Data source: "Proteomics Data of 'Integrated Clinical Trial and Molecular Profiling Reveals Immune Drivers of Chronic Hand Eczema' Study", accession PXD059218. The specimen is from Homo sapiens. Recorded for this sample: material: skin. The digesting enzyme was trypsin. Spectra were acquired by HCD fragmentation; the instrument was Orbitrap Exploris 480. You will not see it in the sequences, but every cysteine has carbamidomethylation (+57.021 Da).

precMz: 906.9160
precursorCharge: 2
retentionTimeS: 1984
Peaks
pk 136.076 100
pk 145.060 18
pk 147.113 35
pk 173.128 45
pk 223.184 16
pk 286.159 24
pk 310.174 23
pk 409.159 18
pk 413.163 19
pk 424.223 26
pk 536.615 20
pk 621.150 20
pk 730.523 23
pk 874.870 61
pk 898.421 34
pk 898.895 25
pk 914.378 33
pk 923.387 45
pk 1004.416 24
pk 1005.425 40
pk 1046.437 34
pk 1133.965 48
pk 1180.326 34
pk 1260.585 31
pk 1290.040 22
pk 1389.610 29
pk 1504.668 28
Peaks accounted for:
* 136.08 = immonium Y
* 147.11 = y1
* 173.13 = a2
* 310.17 = y2
* 424.22 = y3
* 898.42 = p-NH3++
* 914.38 = b8-NH3
* 1046.44 = b9
* 1260.59 = b11
* 1389.61 = b12
Peptide call: SIQSDERDDITENYK
Reliability: high
PTMs: none; Molecular formula: C74H117N21O32; Monoisotopic mass: 1811.8174 Da; Precursor mass error: +0.1 ppm; Bond coverage: 5 of 14; Protein: Protein-glutamine gamma-glutamyltransferase 5 (TGM5, O43548); Taxon: Homo sapiens